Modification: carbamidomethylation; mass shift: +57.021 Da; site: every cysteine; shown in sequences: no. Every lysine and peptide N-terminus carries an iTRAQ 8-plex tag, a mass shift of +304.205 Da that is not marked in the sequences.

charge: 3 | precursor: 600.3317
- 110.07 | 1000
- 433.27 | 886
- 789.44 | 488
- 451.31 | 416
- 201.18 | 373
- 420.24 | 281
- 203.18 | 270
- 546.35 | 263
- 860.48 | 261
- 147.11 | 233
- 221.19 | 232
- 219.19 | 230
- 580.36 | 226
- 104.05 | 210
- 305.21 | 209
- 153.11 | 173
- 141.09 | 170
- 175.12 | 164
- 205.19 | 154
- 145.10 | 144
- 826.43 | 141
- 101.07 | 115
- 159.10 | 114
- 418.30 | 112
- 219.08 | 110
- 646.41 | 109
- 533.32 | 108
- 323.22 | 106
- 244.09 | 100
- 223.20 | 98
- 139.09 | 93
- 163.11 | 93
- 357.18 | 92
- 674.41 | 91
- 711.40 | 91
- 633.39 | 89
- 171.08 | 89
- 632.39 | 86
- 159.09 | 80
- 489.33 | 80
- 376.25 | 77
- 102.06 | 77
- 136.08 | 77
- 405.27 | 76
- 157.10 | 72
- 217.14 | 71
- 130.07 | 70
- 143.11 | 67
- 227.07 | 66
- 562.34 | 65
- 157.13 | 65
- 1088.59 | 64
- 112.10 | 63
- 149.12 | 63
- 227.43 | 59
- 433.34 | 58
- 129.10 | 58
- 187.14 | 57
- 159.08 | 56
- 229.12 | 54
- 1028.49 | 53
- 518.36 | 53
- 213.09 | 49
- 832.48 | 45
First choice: QIQDAIDMEK [99%]
Mods: only the fixed ones | Molecular formula: C63[13C]14H131N19[15N]2O25S | Monoisotopic mass: 1797.9756 Da | Precursor error: -1.3 ppm | Intensity explained: 40% | Backbone bonds with an ion: 9 of 9 | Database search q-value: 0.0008 | Residues the ladder does not order: none
Identified fragments:
- 110.07 | 1000 (unknown)
- 433.27 | 886 (b1)
- 789.44 | 488 (b4)
- 451.31 | 416 (y1)
- 201.18 | 373 (unknown)
- 420.24 | 281 (unknown)
- 203.18 | 270 (unknown)
- 546.35 | 263 (b2)
- 860.48 | 261 (b5)
- 147.11 | 233 (unknown)
- 221.19 | 232 (unknown)
- 219.19 | 230 (unknown)
- 580.36 | 226 (y2)
- 104.05 | 210 (imm. M)
- 305.21 | 209 (whole tag)
- 153.11 | 173 (unknown)
- 141.09 | 170 (unknown)
- 175.12 | 164 (unknown)
- 205.19 | 154 (unknown)
- 145.10 | 144 (unknown)
- 826.43 | 141 (y4)
- 101.07 | 115 (imm. Q)
- 159.10 | 114 (unknown)
- 418.30 | 112 (unknown)
- 219.08 | 110 (unknown)
- 646.41 | 109 (a3)
- 533.32 | 108 (unknown)
- 323.22 | 106 (unknown)
- 244.09 | 100 (unknown)
- 223.20 | 98 (unknown)
- 139.09 | 93 (unknown)
- 163.11 | 93 (unknown)
- 357.18 | 92 (internal IQD)
- 674.41 | 91 (b3)
- 711.40 | 91 (y3)
- 633.39 | 89 (unknown)
- 171.08 | 89 (unknown)
- 632.39 | 86 (unknown)
- 159.09 | 80 (unknown)
- 489.33 | 80 (unknown)
- 376.25 | 77 (unknown)
- 102.06 | 77 (imm. E)
- 136.08 | 77 (unknown)
- 405.27 | 76 (a1)
- 157.10 | 72 (unknown)
- 217.14 | 71 (unknown)
- 130.07 | 70 (unknown)
- 143.11 | 67 (unknown)
- 227.07 | 66 (unknown)
- 562.34 | 65 (y2-18)
- 157.13 | 65 (unknown)
- 1088.59 | 64 (b7)
- 112.10 | 63 (unknown)
- 149.12 | 63 (unknown)
- 227.43 | 59 (unknown)
- 433.34 | 58 (unknown)
- 129.10 | 58 (unknown)
- 187.14 | 57 (unknown)
- 159.08 | 56 (unknown)
- 229.12 | 54 (unknown)
- 1028.49 | 53 (unknown)
- 518.36 | 53 (a2)
- 213.09 | 49 (unknown)
- 832.48 | 45 (a5)

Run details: Species sampled: Capra hircus. Experimental condition: strain: Anhui white goat; material: ovary; itraq mix: prepubertal and pubertal ovaries. Enzyme: trypsin. Acquisition was done on Q Exactive HF.